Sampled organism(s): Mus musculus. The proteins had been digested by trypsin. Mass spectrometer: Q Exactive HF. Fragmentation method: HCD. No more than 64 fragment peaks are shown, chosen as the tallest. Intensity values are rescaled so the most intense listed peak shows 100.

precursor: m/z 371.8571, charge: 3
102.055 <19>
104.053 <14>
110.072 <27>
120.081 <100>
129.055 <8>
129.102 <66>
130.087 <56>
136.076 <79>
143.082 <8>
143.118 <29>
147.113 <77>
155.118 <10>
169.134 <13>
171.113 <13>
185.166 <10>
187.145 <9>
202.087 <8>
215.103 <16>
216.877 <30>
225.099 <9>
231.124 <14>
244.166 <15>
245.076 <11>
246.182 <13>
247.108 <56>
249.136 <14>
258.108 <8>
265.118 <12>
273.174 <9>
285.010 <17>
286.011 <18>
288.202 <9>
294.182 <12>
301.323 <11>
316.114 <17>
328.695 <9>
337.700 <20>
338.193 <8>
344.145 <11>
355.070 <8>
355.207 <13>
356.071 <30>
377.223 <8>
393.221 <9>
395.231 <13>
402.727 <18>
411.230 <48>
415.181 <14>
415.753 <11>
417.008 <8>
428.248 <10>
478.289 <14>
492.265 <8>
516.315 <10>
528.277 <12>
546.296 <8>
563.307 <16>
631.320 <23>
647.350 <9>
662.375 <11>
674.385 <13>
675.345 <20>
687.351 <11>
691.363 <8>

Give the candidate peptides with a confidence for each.
* EYFERLEK	98%

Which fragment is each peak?
102.055: a1
120.081: imm(F)
129.102: y1-H2O
130.087: y1-NH3
136.076: imm(Y)
147.113: y1
265.118: a2
273.174: y4^2+
411.230: y6^2+
528.277: internal ERLE
674.385: y5
Probable co-eluting peptide: VDEAVAVLQAHHAK [z=4] - b2 215.103, b3 344.145, y3 355.207, b4 415.181, y4 492.265, y5 563.307, y6 691.363